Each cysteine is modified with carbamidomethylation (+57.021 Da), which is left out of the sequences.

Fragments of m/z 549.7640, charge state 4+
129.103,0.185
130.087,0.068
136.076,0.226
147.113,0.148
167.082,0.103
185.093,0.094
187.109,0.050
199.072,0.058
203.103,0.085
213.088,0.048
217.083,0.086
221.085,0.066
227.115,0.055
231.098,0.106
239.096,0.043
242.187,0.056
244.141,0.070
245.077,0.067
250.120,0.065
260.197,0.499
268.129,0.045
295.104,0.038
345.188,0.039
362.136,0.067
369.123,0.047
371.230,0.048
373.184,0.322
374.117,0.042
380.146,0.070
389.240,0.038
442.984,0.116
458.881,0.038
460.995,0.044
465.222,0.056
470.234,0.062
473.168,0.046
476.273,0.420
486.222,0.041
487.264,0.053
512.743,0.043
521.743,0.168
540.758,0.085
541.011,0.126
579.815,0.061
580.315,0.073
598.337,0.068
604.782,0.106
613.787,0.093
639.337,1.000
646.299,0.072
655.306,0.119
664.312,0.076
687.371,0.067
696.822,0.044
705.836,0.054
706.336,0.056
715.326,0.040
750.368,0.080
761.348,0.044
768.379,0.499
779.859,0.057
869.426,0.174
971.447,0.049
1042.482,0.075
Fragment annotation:
129.10 y1-18
130.09 y1-17
136.08 Y immonium
147.11 y1
167.08 internal-PS-18
185.09 internal-PS
199.07 internal-SE-18
203.10 internal-TT
213.09 internal-TE-18
217.08 internal-SE
227.12 b2-17
231.10 internal-TE
242.19 y2-18
244.14 b2
245.08 internal-DQ(+0.98)
260.20 y2
345.19 a3
362.14 internal-EYS-18
371.23 y3-18
373.18 b3
374.12 internal-DQ(+0.98)E
380.15 internal-EYS
389.24 y3
470.23 b4
476.27 y4
486.22 b8(2+)
512.74 b9-18(2+)
521.74 b9(2+)
598.34 b5
604.78 b11-18(2+)
613.79 b11(2+)
639.34 y5
655.31 b12-18(2+)
664.31 b12(2+)
705.84 b13-18(2+)
706.34 b13-18(2+) M+1
750.37 y6-18
768.38 y6
869.43 y7
971.45 b8
1042.48 b9
Best match: SREPKDQ(+0.98)EAPSTTEYSEIK
Assignment confidence: 0.99
Modifications: deamidation on Q7 | Elemental formula: C92H146N24O38 | Monoisotopic mass: 2195.0230 Da | Intensity explained: 81% | Bond coverage: 14 of 18 | Source protein: Sialic acid-binding Ig-like lectin 5 (SIGLEC5, O15389) | Position in protein: 530-548

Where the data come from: In terms of species, the sample is from Homo sapiens. The peptides result from digestion with trypsin. The peptide ions were fragmented by HCD.